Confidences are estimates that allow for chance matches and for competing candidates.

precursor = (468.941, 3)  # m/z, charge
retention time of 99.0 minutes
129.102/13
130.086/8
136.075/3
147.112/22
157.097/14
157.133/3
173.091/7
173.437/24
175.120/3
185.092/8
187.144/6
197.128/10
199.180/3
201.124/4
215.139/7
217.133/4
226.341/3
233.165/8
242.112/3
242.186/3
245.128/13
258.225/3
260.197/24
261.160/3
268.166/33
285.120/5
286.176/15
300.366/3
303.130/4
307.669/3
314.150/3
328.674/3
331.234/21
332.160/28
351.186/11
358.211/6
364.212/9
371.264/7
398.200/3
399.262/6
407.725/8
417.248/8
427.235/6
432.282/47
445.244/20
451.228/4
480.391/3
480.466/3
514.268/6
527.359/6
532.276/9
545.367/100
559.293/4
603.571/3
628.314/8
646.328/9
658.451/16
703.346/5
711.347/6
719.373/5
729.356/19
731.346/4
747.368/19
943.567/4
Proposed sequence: SPFISNTIITALK
Estimated confidence: 0.99
Other candidates: none found
Modified residues: none; Elemental formula: C65H109N15O19; Calculated mass: 1403.8024 Da; Intensity explained: 80%; Source protein: 3 beta-hydroxysteroid dehydrogenase/Delta 5-->4-isomerase type 6 (Hsd3b6, O35469); Residues: 195-207; Precursor neutral mass: 1403.801 Da; Order not fixed by the main ion series: S1-P2, N6-T7
Fragment ions:
* 129.102 = y1-H2O
* 130.086 = y1-NH3
* 147.112 = y1
* 157.097 = a2
* 173.091 = int(TA)
* 185.092 = b2
* 187.144 = int(TI-CO)
* 197.128 = int(TI-H2O)
* 201.124 = int(IS)
* 215.139 = int(TI)
* 217.133 = int(PF-CO)
* 233.165 = int(FI-CO)
* 242.186 = y2-H2O
* 245.128 = int(PF)
* 260.197 = y2
* 261.160 = int(FI)
* 268.166 = int(ITA-H2O)
* 285.120 = int(SNT-H2O)
* 286.176 = int(ITA)
* 303.130 = int(SNT)
* 314.150 = b3-H2O
* 331.234 = y3
* 332.160 = b3
* 358.211 = int(PFI)
* 399.262 = int(IITA)
* 417.248 = a4
* 427.235 = b4-H2O
* 432.282 = y4
* 445.244 = b4
* 514.268 = b5-H2O
* 527.359 = y5-H2O
* 532.276 = b5
* 545.367 = y5
* 559.293 = int(PFISN)
* 628.314 = b6-H2O
* 658.451 = y6
* 719.373 = a7
* 729.356 = b7-H2O
* 747.368 = b7

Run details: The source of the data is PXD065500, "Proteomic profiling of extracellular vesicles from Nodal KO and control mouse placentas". The analysed material came from Mus musculus. The sample was digested using trypsin. What were the spectra measured on? Orbitrap Fusion.